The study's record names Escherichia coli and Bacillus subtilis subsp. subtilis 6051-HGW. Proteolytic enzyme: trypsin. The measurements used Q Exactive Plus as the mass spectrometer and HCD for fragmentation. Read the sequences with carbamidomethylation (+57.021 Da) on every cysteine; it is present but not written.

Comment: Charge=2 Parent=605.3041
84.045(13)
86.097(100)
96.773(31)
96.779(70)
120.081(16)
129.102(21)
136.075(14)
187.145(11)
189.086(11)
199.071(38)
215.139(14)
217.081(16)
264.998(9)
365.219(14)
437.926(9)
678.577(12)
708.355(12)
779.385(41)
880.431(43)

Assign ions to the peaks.
- y3, 365.22
- y6, 708.36
- y7, 779.39
- y8, 880.43
- b2, 217.08
- y1-H2O, 129.10
- b2-H2O, 199.07
- a2, 189.09
- internal TL-CO, 187.15
- internal TL, 215.14
- imm(E-H2O), 84.05
- imm(L/I), 86.10
- imm(F), 120.08

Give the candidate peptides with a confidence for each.
DTLTAVEDAFK (confidence 99%)

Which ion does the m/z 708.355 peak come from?
m/z 708.355: y6, the last 6 residues (VEDAFK), charge 1+.